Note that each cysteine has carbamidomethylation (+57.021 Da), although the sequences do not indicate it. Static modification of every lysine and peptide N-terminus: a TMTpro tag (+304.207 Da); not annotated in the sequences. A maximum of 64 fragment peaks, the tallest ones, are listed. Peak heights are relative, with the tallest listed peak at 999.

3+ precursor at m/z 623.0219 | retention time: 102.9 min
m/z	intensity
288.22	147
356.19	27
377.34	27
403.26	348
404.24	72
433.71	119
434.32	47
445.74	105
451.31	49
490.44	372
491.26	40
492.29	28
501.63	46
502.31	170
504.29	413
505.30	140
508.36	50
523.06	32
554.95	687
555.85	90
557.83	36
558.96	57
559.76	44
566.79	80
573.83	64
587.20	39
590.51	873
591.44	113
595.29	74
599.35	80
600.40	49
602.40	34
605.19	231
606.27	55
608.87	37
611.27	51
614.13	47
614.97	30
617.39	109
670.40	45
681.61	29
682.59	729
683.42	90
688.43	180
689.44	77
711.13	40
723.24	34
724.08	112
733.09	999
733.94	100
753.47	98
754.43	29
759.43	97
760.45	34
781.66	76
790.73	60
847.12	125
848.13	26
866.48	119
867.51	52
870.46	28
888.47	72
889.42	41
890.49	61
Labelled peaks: y_2+ +LR at 288.22; y_3+ +D at 403.26; y_4+ +T at 504.29; y_5+ +L at 617.39; y_6+ +A at 688.43; y_7+ +A at 759.43; y_8+ +E at 888.47; y_10++ +LL at 557.83; b_5+ at 866.48; b_6++ +L at 490.44; b_7++ +E at 554.95; b_8++ +A at 590.51; b_10++ +AL at 682.59; b_11++ +T at 733.09; b_13++ +DL at 847.12; y_5-H2O+ at 599.35; y_6-H2O+ at 670.40; b_11-H2O++ at 724.08; b_4+ or y_13++ at 753.47; y_3+ iso1 at 404.24; y_4+ iso1 at 505.30; y_6+ iso1 at 689.44; y_7+ iso1 at 760.45; b_5+ iso1 at 867.51; y_8+ iso1 at 889.42
Assignment: GEYVLLEAALTDLR
Confidence in the match: 0.99
Runners-up: none found
Formula: C78[13C]7H140N18[15N]2O26 | Calculated monoisotopic mass: 1866.0423 Da | Intensity explained: 72% | Bond coverage: 10 of 13 | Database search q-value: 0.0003 | Protein: Sushi domain-containing protein 2 (SUSD2, Q9UGT4) | Observed mass: 1866.044 Da

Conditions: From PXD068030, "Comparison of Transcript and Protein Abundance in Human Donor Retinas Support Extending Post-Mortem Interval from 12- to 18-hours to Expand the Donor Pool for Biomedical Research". Species of origin: Homo sapiens. Sample conditions: material: retina (macular punch inferior to fovea); mixed in multiplex: post-mortem interval 12 h and 18 h, 7 donors; fraction: high pH fraction 25% acetonitrile. Digestion protease: trypsin. Setup: Orbitrap Eclipse, CID. Fragment tolerance: 0.5 m/z.